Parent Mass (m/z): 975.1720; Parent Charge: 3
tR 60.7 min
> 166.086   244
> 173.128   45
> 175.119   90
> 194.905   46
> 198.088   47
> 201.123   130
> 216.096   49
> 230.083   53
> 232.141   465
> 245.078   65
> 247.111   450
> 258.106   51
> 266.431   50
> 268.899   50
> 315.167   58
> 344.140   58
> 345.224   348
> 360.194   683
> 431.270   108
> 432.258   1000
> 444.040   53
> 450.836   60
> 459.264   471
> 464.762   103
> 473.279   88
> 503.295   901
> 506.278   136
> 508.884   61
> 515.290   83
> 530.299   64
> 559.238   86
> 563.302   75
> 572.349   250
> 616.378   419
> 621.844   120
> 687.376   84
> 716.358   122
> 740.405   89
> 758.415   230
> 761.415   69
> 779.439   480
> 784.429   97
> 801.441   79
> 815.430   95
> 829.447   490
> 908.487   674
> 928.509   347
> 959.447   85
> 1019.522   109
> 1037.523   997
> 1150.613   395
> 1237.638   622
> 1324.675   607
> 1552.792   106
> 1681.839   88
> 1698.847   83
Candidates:
1. VM[Oxidation]LVIDAAVTNVEDLSSLEEYLASLGR | 99%
PTMs: oxidation on M2; Elemental formula: C127H211N31O45S; Monoisotopic mass: 2922.4896 Da; Precursor mass error: +1.6 ppm; Backbone bonds with an ion: 22 of 26; Protein: Neuroglobin (NGB, Q9NPG2); Location: 68-94; Taxon: Homo sapiens; Measured neutral mass: 2922.494 Da; Stretches of unproven order: V1-M2, T10-V12, D14-L15
Interpreted peaks: [(175.119, "y1"), (232.141, "y2"), (345.224, "y3"), (432.258, "y4"), (503.295, "y5"), (616.378, "y6"), (779.439, "y7"), (908.487, "y8"), (1037.523, "y9"), (1150.613, "y10"), (1237.638, "y11"), (1324.675, "y12"), (1552.792, "y14"), (1681.839, "y15"), (247.111, "b2"), (360.194, "b3"), (459.264, "b4"), (572.349, "b5"), (687.376, "b6"), (758.415, "b7"), (829.447, "b8"), (928.509, "b9"), (1019.522, "y9-H2O"), (740.405, "b7-H2O"), (431.270, "a4"), (173.128, "internal VT-CO"), (198.088, "internal TN-H2O"), (201.123, "internal VT"), (216.096, "internal TN"), (245.078, "internal ED"), (315.167, "internal VTN"), (473.279, "internal M[Oxidation]LVI")]

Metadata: Sample source (organism): Homo sapiens. Digestion was done with trypsin. Peptide fragmentation: HCD.